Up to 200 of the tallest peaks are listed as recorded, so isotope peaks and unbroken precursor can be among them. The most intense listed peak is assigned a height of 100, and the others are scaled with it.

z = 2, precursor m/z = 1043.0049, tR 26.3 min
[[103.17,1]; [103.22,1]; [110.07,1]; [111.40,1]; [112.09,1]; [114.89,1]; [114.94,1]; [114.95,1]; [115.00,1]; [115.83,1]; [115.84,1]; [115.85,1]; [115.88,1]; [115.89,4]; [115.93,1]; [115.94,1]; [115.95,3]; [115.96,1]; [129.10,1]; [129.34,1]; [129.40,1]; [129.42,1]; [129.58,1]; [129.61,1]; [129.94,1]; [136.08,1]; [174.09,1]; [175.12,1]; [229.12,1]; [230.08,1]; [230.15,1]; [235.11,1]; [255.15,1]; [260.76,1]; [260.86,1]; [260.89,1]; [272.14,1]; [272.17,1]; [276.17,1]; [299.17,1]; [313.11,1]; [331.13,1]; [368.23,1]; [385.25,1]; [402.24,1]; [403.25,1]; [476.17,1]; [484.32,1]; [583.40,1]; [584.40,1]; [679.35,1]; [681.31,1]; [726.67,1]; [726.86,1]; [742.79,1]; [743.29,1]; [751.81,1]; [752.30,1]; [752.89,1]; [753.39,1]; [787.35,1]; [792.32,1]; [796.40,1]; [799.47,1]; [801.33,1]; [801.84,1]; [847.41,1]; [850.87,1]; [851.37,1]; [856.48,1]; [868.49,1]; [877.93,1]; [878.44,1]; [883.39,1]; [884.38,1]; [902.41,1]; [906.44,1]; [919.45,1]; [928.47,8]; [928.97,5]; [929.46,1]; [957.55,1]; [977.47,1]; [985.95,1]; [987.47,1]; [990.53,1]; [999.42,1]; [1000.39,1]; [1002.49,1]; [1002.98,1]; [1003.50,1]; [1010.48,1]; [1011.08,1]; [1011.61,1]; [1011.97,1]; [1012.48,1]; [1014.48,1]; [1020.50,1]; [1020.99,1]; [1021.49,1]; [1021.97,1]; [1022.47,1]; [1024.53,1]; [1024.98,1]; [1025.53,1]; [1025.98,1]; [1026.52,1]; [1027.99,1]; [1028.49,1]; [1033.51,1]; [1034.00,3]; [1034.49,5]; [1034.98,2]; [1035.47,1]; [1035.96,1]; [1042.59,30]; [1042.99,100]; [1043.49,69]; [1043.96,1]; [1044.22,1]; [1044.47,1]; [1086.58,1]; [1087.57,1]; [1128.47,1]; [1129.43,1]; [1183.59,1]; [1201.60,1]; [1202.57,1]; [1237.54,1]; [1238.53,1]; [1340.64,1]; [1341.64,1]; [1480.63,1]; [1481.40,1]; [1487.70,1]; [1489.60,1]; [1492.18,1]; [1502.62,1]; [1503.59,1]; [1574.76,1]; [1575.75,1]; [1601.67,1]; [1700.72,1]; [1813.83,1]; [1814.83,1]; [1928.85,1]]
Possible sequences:
1) NDTYSFRDETGSEVVIPR (99%)
Modifications: none
Mass error: +6.8 ppm
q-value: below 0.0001
Ion assignments: imm. R-NH3 = 112.09, imm. Y = 136.08, y1 = 175.12, internal EV = 229.12, b2 = 230.08, internal SF = 235.11, y2-NH3 = 255.15, y2 = 272.17, b3-H2O = 313.11, b3 = 331.13, y3-NH3 = 368.23, y3 = 385.25, b4-H2O = 476.17, y4 = 484.32, y5 = 583.40, y5 iso1 = 584.40, y12++ = 679.35, b13-H2O++ = 742.79, b13-H2O++ iso1 = 743.29, b13++ = 751.81, y13++ = 752.89, y13++ iso1 = 753.39, b14-H2O++ = 792.32, y14++ = 796.40, y7 = 799.47, b14++ = 801.33, b14++ iso1 = 801.84, b15++ = 850.87, y8 = 856.48, y15++ = 877.93, y15++ iso1 = 878.44, b7 = 884.38, y16-H2O++ = 919.45, y16++ = 928.47, y16++ iso1 = 928.97, y9 = 957.55, y17-NH3++ = 977.47, b8 = 999.42, prec-H2O++ = 1034.00, prec-NH3++ = 1034.49, y10 = 1086.58, b9 = 1128.47, y11-H2O = 1183.59, y11 = 1201.60, b13 = 1502.62, y14-NH3 = 1574.76, y14-NH3 iso1 = 1575.75, b14 = 1601.67, b15 = 1700.72, b16 = 1813.83, b16 iso1 = 1814.83

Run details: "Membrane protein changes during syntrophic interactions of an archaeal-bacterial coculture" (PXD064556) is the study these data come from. The study's record names Nitratidesulfovibrio vulgaris str. Hildenborough and Methanococcus maripaludis S2. Proteins were digested with trypsin. The instrument in this experiment was Orbitrap Exploris 480; ions were fragmented by HCD.